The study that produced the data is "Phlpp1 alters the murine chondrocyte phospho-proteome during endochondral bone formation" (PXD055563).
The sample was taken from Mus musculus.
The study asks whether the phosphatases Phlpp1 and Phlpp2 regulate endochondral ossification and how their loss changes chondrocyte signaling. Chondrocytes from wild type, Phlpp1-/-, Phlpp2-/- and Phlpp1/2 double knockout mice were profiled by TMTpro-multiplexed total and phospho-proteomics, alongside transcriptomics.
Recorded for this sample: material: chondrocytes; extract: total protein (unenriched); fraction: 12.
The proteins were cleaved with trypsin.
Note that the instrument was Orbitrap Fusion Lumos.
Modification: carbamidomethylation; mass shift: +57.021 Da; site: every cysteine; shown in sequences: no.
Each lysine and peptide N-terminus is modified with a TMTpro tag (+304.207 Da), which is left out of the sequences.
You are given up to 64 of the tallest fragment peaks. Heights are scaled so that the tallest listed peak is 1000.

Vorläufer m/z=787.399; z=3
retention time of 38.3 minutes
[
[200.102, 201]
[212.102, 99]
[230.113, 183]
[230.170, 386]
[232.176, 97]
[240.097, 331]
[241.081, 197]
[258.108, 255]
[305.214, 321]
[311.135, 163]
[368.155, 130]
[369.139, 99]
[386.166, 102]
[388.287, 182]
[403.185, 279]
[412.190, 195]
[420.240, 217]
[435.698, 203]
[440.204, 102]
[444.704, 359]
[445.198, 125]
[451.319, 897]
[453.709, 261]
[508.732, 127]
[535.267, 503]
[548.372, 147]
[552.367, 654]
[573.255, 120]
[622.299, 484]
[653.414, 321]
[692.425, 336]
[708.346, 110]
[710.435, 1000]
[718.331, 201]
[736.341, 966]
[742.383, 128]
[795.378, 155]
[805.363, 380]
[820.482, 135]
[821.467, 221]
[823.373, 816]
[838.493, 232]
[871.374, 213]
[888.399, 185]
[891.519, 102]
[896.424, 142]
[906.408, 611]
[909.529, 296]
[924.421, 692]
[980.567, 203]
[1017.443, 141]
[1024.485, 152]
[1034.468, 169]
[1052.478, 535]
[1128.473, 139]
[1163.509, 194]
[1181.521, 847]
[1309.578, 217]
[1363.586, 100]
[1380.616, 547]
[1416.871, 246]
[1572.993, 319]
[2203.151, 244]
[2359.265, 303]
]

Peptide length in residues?
Its length is 17 residues.

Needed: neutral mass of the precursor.
2359.175 Da, the result of (m/z minus 1.00728) times 3.

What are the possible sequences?
DDSNSTQEQAAAQGTTK
Estimated probability: 99%

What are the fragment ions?
m/z 451.319: y1
m/z 552.367: y2
m/z 653.414: y3
m/z 710.435: y4
m/z 838.493: y5
m/z 909.529: y6
m/z 980.567: y7
m/z 420.240: b1
m/z 535.267: b2
m/z 622.299: b3
m/z 736.341: b4
m/z 823.373: b5
m/z 924.421: b6
m/z 1052.478: b7
m/z 1181.521: b8
m/z 1309.578: b9
m/z 1380.616: b10
m/z 692.425: y4-H2O
m/z 820.482: y5-H2O
m/z 821.467: y5-NH3
m/z 891.519: y6-H2O
m/z 718.331: b4-H2O
m/z 805.363: b5-H2O
m/z 906.408: b6-H2O
m/z 1034.468: b7-H2O
m/z 1163.509: b8-H2O
m/z 1363.586: b10-NH3
m/z 708.346: a4
m/z 795.378: a5
m/z 896.424: a6
m/z 1024.485: a7
m/z 200.102: int QA
m/z 212.102: int TQ-H2O
m/z 230.113: int TQ
m/z 240.097: int QE-H2O
m/z 258.108: int QE
m/z 368.155: int QEQ-H2O
m/z 386.166: int QEQ
m/z 305.214: tag ion

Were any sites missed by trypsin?
None were missed.

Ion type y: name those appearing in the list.
y1, y2, y3, y4, y5, y6 and y7.

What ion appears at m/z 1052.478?
That peak, m/z 1052.478, is b7: the first 7 residues (DDSNSTQ), charge 1+.